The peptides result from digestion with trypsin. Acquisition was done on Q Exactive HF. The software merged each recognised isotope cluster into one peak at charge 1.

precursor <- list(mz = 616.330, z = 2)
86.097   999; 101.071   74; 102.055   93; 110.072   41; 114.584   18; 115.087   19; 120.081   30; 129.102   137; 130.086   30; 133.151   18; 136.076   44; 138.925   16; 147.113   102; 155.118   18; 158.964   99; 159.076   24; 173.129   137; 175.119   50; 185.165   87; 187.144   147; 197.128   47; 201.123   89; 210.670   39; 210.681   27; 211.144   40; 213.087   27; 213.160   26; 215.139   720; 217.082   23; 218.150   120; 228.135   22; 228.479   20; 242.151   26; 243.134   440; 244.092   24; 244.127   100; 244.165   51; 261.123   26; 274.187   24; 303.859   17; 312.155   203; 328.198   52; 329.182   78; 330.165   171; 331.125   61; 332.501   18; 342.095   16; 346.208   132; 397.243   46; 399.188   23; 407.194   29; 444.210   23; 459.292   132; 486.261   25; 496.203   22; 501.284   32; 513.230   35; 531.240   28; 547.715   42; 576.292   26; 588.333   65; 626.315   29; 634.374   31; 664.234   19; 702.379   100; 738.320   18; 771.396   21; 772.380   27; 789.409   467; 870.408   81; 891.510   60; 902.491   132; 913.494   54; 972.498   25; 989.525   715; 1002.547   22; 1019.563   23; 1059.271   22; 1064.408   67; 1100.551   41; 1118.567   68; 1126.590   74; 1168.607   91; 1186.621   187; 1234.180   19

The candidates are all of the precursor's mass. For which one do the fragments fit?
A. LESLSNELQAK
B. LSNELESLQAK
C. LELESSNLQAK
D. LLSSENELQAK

A: LESLSNELQAK. Count the b and y ions that match: 12 for A, 7 for B, 7 for C and 7 for D.

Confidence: near certain, 99%
Interpreted peaks: imm L/I = 86.097; imm Q = 101.071; imm E = 102.055; y1-H2O = 129.102; y1-NH3 = 130.086; y1 = 147.113; y2-NH3 = 201.123; a2 = 215.139; internal-ES = 217.082; y2 = 218.150; internal-LQ = 242.151; b2 = 243.134; internal-NE = 244.092; b3-H2O = 312.155; y3-H2O = 328.198; y3-NH3 = 329.182; b3 = 330.165; internal-SNE = 331.125; y3 = 346.208; internal-LSNE = 444.210; y4 = 459.292; y9-H2O++ = 486.261; y5 = 588.333; b6-H2O = 626.315; y6 = 702.379; y7-H2O = 771.396; y7-NH3 = 772.380; y7 = 789.409; y8 = 902.491; y9-NH3 = 972.498; y9 = 989.525; y10-H2O = 1100.551; y10 = 1118.567